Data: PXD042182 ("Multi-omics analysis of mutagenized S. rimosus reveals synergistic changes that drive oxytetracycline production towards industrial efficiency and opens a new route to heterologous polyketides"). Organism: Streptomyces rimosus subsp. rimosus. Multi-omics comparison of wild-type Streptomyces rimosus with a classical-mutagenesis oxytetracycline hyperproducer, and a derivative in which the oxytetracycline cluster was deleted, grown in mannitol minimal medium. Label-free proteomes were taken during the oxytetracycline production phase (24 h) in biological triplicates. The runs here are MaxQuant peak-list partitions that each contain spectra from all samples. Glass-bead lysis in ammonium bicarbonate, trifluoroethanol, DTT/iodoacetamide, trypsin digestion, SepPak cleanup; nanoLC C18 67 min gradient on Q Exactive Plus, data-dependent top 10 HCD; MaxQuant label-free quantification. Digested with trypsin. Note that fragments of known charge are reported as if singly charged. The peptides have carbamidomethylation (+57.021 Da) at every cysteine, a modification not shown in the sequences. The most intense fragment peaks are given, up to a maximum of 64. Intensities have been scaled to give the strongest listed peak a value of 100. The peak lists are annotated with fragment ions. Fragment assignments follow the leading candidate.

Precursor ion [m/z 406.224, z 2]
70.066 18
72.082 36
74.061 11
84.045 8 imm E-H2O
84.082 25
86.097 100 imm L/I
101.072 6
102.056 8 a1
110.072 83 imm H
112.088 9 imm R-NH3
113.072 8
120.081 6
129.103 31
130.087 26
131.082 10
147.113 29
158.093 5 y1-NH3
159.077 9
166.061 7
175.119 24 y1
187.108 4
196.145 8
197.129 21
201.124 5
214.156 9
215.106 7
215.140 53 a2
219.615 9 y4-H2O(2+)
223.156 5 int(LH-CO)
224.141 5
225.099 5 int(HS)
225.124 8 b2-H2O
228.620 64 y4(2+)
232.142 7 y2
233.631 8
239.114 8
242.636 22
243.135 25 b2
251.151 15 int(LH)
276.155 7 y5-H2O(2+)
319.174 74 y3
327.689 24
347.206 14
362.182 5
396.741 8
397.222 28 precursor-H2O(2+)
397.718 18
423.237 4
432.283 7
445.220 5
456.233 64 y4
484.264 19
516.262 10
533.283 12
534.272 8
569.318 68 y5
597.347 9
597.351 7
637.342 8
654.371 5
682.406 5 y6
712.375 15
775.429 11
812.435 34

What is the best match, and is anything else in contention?
ELLHSGR
Confidence: almost certain
Competing matches: none in contention